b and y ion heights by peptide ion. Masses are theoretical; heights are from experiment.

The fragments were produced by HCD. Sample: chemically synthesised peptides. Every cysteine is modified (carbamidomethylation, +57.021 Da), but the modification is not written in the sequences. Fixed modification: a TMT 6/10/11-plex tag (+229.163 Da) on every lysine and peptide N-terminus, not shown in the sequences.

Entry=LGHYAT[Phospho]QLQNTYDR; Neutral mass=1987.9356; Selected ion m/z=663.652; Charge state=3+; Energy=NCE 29
| ProductMz | Abundance | ion |
| ----- | ----- | ----- |
| 537.3347 | 100 | b3 |
| 386.2212 | 88 | b5^2 |
| 350.7026 | 77 | b4^2 |
| 796.3584 | 66 | y6 |
| 668.2998 | 57 | y5 |
| 909.4424 | 44 | y7 |
| 175.1190 | 36 | y1 |
| 269.1710 | 30 | b3^2 |
| 554.2569 | 22 | y4 |
| 597.2995 | 22 | b8^2 |
| 700.3979 | 22 | b4 |
| 1037.5011 | 17 | y8 |
| 453.2092 | 14 | y3 |
| 540.7575 | 14 | b7^2 |
| 771.4351 | 14 | b5 |
| 661.3288 | 10 | b9^2 |
| 400.2757 | 8 | b2 |
| 290.1459 | 7 | y2 |
| 476.7282 | 4 | b6^2 |
| 343.2543 | 3 | b1 |
| 398.6828 | 3 | y6^2 |
| 718.3503 | 3 | b10^2 |
| 1218.5150 | 3 | y9 |
| 455.2249 | 2 | y7^2 |
| 519.2542 | 2 | y8^2 |
| 1193.5918 | 2 | b8 |

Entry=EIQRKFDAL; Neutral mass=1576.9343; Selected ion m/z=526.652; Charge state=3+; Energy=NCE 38
| ProductMz | Abundance | ion |
| ----- | ----- | ----- |
| 472.2969 | 100 | b2 |
| 359.2128 | 89 | b1 |
| 132.1019 | 44 | y1 |
| 203.1390 | 33 | y2 |
| 378.7319 | 33 | b4^2 |
| 553.8296 | 33 | y7^2 |
| 600.3555 | 33 | b3 |
| 822.4922 | 22 | y5 |

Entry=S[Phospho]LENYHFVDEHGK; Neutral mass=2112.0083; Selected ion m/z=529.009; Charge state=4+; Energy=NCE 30
| ProductMz | Abundance | ion |
| ----- | ----- | ----- |
| 433.2972 | 100 | y2 |
| 350.2030 | 73 | y4^2 |
| 530.7849 | 65 | y7^2 |
| 707.8157 | 43 | b9^2 |
| 285.6817 | 36 | y3^2 |
| 527.2338 | 33 | b6^2 |
| 399.8786 | 27 | y8^3 |
| 599.3143 | 27 | y8^2 |
| 772.3370 | 17 | b10^2 |
| 376.2757 | 16 | y1 |
| 457.2507 | 16 | y6^2 |
| 600.7681 | 13 | b7^2 |
| 753.3381 | 13 | b4 |
| 916.4015 | 12 | b5 |
| 560.9134 | 10 | b11^3 |
| 492.2474 | 9 | y10^3 |
| 407.7165 | 8 | y5^2 |
| 639.2952 | 8 | b3 |
| 454.2331 | 7 | y9^3 |
| 570.3561 | 7 | y3 |
| 650.3022 | 7 | b8^2 |
| 397.1686 | 5 | b1 |
| 680.8460 | 4 | y9^2 |
| 814.4257 | 3 | y5 |
| 913.4941 | 3 | y6 |
| 535.2616 | 2 | y11^3 |
| 572.9563 | 2 | y12^3 |
| 737.8674 | 2 | y10^2 |

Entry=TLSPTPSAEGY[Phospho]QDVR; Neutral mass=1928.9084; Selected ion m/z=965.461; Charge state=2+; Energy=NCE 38
| ProductMz | Abundance | ion |
| ----- | ----- | ----- |
| 274.1874 | 100 | y2 |
| 331.2179 | 43 | b1 |
| 531.3340 | 42 | b3 |
| 444.3019 | 35 | b2 |
| 175.1190 | 26 | y1 |
| 729.4344 | 17 | b5 |
| 817.3240 | 11 | y6 |
| 1201.4885 | 10 | y10 |
| 1399.5890 | 7 | y12 |
| 1113.5989 | 4 | b9 |
| 389.2143 | 3 | y3 |
| 517.2729 | 3 | y4 |
| 913.5192 | 3 | b7 |
| 1486.6210 | 3 | y13 |
| 601.2479 | 2 | y10^2 |
| 984.5563 | 2 | b8 |
| 1017.4037 | 2 | y8 |
| 1104.4358 | 2 | y9 |
| 1599.7051 | 2 | y14 |
| 1656.7356 | 2 | b13 |
| 628.3867 | 1 | b4 |
| 946.3666 | 1 | y7 |
| 1170.6204 | 1 | b10 |
| 1755.8040 | 1 | b14 |

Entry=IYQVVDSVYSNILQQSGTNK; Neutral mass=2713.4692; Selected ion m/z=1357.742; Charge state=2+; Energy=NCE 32
| ProductMz | Abundance | ion |
| ----- | ----- | ----- |
| 947.5400 | 100 | b6 |
| 634.3762 | 74 | b3 |
| 733.4446 | 65 | b4 |
| 735.4199 | 55 | y5 |
| 832.5130 | 55 | b5 |
| 343.2543 | 46 | b1 |
| 1133.6404 | 41 | b8 |
| 1104.6211 | 37 | y8 |
| 648.3878 | 35 | y4 |
| 1034.5720 | 35 | b7 |
| 376.2757 | 34 | y1 |
| 863.4784 | 34 | y6 |
| 991.5370 | 34 | y7 |
| 506.3176 | 28 | b2 |
| 490.3187 | 18 | y2 |
| 1296.7037 | 16 | b9 |
| 1767.9438 | 15 | y14 |
| 591.3663 | 14 | y3 |
| 1418.7800 | 14 | y11 |
| 1610.8628 | 13 | b12 |
| 1331.7480 | 12 | y10 |
| 1581.8434 | 12 | y12 |

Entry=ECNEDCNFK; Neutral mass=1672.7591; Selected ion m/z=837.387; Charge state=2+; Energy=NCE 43
| ProductMz | Abundance | ion |
| ----- | ----- | ----- |
| 359.2128 | 100 | b1 |
| 376.2757 | 78 | y1 |
| 877.3559 | 76 | b5 |
| 523.3442 | 47 | y2 |
| 519.2435 | 42 | b2 |
| 633.2864 | 40 | b3 |
| 797.4177 | 35 | y4 |
| 762.3290 | 28 | b4 |
| 637.3871 | 25 | y3 |
| 1151.4294 | 19 | b7 |
| 1037.3866 | 14 | b6 |
| 912.4446 | 10 | y5 |

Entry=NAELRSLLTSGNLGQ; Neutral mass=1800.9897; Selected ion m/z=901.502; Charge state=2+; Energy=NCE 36
| ProductMz | Abundance | ion |
| ----- | ----- | ----- |
| 743.4148 | 100 | b12^2 |
| 544.2928 | 24 | b3 |
| 204.0979 | 23 | y2 |
| 828.4675 | 22 | b14^2 |
| 147.0764 | 20 | y1 |
| 344.2131 | 19 | b1 |
| 686.3933 | 19 | b11^2 |
| 799.9568 | 19 | b13^2 |
| 415.2502 | 10 | b2 |
| 563.8427 | 8 | b8^2 |
| 1258.7114 | 8 | y12 |
| 657.3769 | 7 | b4 |
| 657.8826 | 7 | b10^2 |
| 507.3007 | 6 | b7^2 |
| 614.3666 | 6 | b9^2 |
| 1485.8223 | 6 | b12 |
| 317.1819 | 5 | y3 |
| 1458.7911 | 5 | y14 |
| 813.4780 | 4 | b5 |
| 1126.6782 | 4 | b8 |
| 1013.5941 | 3 | b7 |
| 1227.7258 | 3 | b9 |
| 1371.7793 | 3 | b11 |
| 900.5101 | 2 | b6 |
| 1145.6273 | 2 | y11 |
| 1314.7579 | 2 | b10 |
| 1387.7540 | 2 | y13 |
| 575.2784 | 1 | y6 |
| 676.3260 | 1 | y7 |
| 1655.9279 | 1 | b14 |

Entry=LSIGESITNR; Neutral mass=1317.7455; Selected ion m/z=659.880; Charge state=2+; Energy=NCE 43
| ProductMz | Abundance | ion |
| ----- | ----- | ----- |
| 175.1190 | 100 | y1 |
| 430.2863 | 49 | b2 |
| 816.4664 | 47 | b6 |
| 729.4344 | 46 | b5 |
| 343.2543 | 44 | b1 |
| 590.3256 | 34 | y5 |
| 543.3704 | 24 | b3 |
| 600.3918 | 20 | b4 |
| 976.5058 | 20 | y9 |
| 776.3897 | 15 | y7 |
| 289.1619 | 13 | y2 |
| 889.4738 | 12 | y8 |
| 390.2096 | 9 | y3 |
| 503.2936 | 4 | y4 |

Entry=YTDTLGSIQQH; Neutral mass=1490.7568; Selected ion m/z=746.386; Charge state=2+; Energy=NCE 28
| ProductMz | Abundance | ion |
| ----- | ----- | ----- |
| 156.0768 | 100 | y1 |
| 967.4934 | 62 | b7 |
| 1336.6946 | 62 | b10 |
| 1208.6360 | 61 | b9 |
| 1080.5775 | 43 | b8 |
| 609.3082 | 24 | b3 |
| 823.4399 | 23 | b5 |
| 880.4614 | 22 | b6 |
| 710.3558 | 17 | b4 |
| 669.3315 | 11 | y6 |
| 883.4632 | 10 | y8 |
| 284.1353 | 8 | y2 |
| 412.1939 | 7 | y3 |
| 393.2336 | 5 | b1 |
| 525.2780 | 5 | y4 |
| 494.2812 | 4 | b2 |

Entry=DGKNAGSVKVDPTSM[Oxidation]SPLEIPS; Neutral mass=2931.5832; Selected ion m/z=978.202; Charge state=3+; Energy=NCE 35
| ProductMz | Abundance | ion |
| ----- | ----- | ----- |
| 880.0195 | 100 | b11^2 |
| 203.1026 | 76 | y2 |
| 873.4633 | 17 | y14^2 |
| 345.1971 | 13 | b1 |
| 772.9718 | 13 | b9^2 |
| 822.5060 | 9 | b10^2 |
| 1139.6194 | 7 | b16^2 |
| 979.0697 | 6 | b13^2 |
| 316.1867 | 5 | y3 |
| 1022.5858 | 5 | b14^2 |
| 1309.2091 | 4 | b19^2 |
| 472.7819 | 3 | b5^2 |
| 544.8087 | 3 | b7^2 |
| 759.4765 | 3 | b3 |
| 1096.1034 | 3 | b15^2 |
| 437.2634 | 2 | b4^2 |
| 594.3429 | 2 | b8^2 |
| 944.5566 | 2 | b5 |
| 501.2926 | 1 | b6^2 |
| 1001.5780 | 1 | b6 |
| 1088.6100 | 1 | b7 |
| 1187.6785 | 1 | b8 |
| 1365.7512 | 1 | b20^2 |
| 1759.0317 | 1 | b11 |

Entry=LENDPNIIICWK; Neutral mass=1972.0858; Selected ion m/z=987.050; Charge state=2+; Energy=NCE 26
| ProductMz | Abundance | ion |
| ----- | ----- | ----- |
| 701.3668 | 100 | b4 |
| 1272.7335 | 76 | y8 |
| 722.3857 | 21 | y3 |
| 376.2757 | 17 | y1 |
| 1251.7146 | 14 | b9 |
| 343.2543 | 13 | b1 |
| 472.2969 | 12 | b2 |
| 835.4698 | 11 | y4 |
| 562.3550 | 10 | y2 |
| 948.5538 | 9 | y5 |
| 1138.6306 | 9 | b8 |
| 1025.5465 | 6 | b7 |
| 1501.8035 | 6 | y10 |
| 912.4624 | 4 | b6 |
| 1630.8461 | 4 | y11 |
| 586.3398 | 3 | b3 |
| 1061.6379 | 3 | y6 |
| 1411.7452 | 3 | b10 |
| 1597.8246 | 3 | b11 |

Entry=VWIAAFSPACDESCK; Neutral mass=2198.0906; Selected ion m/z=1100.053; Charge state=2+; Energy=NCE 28
| ProductMz | Abundance | ion |
| ----- | ----- | ----- |
| 628.4020 | 100 | b3 |
| 699.4391 | 86 | b4 |
| 770.4763 | 83 | b5 |
| 917.5446 | 82 | b6 |
| 1004.5767 | 82 | b7 |
| 1195.5284 | 79 | y8 |
| 329.2386 | 73 | b1 |
| 515.3179 | 68 | b2 |
| 1282.5605 | 53 | y9 |
| 752.3810 | 45 | y4 |
| 1429.6289 | 28 | y10 |
| 1500.6660 | 24 | y11 |
| 623.3384 | 21 | y3 |
| 1571.7031 | 20 | y12 |
| 376.2757 | 19 | y1 |
| 536.3064 | 14 | y2 |
| 1027.4386 | 11 | y6 |
| 1447.7241 | 11 | b11 |
| 867.4080 | 9 | y5 |
| 935.9369 | 7 | y14^2 |
| 1684.7872 | 6 | y13 |
| 1870.8666 | 5 | y14 |
| 598.2679 | 4 | y8^2 |
| 641.7839 | 4 | y9^2 |
| 1172.6665 | 3 | b9 |
| 1576.7667 | 3 | b12 |